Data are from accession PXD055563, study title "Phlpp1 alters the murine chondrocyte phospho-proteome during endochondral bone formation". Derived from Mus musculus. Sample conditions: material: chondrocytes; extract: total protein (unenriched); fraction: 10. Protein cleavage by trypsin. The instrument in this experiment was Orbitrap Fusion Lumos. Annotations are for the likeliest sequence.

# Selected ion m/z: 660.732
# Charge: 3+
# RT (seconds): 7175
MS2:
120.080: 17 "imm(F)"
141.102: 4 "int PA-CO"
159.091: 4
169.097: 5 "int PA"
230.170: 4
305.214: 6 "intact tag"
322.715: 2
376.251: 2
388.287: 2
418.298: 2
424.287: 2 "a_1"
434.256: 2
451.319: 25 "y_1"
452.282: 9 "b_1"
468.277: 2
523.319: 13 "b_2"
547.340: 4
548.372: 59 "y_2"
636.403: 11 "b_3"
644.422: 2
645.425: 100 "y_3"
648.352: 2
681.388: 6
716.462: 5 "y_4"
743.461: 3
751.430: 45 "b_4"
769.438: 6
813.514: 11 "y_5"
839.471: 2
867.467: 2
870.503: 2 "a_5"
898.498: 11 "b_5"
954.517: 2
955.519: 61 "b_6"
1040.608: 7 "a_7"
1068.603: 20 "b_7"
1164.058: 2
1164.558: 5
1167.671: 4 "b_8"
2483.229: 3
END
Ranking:
1. [+304.2071]-FALDFGLVPAPPK[+304.2071] (prob. 0.99)
Mods: a TMTpro tag on the N-terminus and a TMTpro tag on K13
Share of listed intensity explained: 88%
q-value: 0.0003
Protein: Trans-L-3-hydroxyproline dehydratase (L3hypdh, Q9CXA2)
Residues: 114-126
Precursor neutral mass: 1979.174 Da
Order taken from the database: none